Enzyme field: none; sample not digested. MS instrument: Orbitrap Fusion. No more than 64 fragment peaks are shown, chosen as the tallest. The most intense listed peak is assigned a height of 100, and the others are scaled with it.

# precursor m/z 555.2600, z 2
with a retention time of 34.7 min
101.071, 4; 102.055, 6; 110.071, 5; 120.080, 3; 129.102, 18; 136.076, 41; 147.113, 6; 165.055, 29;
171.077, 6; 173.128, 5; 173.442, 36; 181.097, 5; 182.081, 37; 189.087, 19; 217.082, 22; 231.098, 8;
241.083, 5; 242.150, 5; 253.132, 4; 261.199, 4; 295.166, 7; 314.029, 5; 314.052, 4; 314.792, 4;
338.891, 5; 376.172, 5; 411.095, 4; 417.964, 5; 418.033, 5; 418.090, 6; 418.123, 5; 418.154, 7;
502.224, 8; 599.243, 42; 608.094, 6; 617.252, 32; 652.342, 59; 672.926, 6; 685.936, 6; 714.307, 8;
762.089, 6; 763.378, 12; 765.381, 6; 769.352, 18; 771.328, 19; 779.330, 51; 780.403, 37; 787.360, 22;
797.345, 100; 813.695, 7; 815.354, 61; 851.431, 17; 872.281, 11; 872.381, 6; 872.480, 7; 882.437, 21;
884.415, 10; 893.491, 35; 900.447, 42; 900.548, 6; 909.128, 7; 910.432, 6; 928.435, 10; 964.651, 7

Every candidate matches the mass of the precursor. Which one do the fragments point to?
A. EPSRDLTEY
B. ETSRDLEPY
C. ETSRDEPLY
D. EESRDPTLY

Select D (EESRDPTLY). How many b and y ions does each candidate match? 2 for A, 3 for B, 5 for C and 8 for D.

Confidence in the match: 0.99
Fragment matches: a1 102.055, Y immonium 136.076, y1 182.081, a2 231.098, b2-H2O 241.083, y2 295.166, b4 502.224, b5-H2O 599.243, b5 617.252, b6 714.307, a7 787.360, b7-H2O 797.345, b7 815.354, y7 851.431, a8 900.447, b8-H2O 910.432, b8 928.435